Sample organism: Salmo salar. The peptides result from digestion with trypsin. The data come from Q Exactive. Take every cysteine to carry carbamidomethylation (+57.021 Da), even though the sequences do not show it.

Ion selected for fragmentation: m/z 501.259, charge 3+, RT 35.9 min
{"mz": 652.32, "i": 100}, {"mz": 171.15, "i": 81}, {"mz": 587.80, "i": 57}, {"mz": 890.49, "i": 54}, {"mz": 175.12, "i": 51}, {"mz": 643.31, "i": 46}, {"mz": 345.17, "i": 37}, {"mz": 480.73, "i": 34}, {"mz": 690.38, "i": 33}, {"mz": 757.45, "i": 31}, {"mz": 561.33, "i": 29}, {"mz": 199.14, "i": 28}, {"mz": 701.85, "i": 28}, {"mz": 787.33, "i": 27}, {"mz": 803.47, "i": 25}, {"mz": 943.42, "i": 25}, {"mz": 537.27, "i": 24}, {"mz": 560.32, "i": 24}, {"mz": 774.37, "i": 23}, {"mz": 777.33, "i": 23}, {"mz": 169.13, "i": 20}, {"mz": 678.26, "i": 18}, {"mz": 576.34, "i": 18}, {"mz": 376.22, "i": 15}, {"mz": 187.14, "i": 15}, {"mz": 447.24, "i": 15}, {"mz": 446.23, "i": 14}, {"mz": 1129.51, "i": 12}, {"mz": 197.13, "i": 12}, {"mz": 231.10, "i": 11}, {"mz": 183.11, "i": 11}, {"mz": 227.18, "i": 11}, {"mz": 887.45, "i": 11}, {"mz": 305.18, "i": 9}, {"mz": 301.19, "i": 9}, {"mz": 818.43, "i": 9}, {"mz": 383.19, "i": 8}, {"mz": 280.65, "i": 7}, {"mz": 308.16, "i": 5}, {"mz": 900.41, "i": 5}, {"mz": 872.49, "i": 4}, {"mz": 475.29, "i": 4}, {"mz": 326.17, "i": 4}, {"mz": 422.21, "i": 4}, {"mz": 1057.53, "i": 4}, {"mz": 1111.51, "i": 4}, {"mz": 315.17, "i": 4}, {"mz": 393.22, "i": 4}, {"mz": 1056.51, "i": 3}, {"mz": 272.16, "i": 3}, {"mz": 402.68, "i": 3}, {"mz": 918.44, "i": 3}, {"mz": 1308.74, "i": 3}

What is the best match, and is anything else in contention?
VVETLGVDENRDR [secure]

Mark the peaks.
mz,ion
652.32,y11^2+
171.15,a2
587.80,y10^2+
175.12,y1
643.31,y11-H2O^2+
345.17,y5^2+
480.73,y8^2+
199.14,b2
701.85,y12^2+
787.33,y6-NH3
943.42,y8-NH3
537.27,y9^2+
231.10,internal ET
280.65,y4^2+
272.16,internal TLG
402.68,y6^2+

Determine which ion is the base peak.
m/z 652.32 = y11^2+; the last 11 residues (ETLGVDENRDR), charge 2+.

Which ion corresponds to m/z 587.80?
Peak at m/z 587.80, assigned y10^2+: the last 10 residues (TLGVDENRDR), charge 2+.

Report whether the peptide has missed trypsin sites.
n = 1; after R11.

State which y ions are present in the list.
y1, y4, y5, y6, y8, y9, y10, y11 and y12.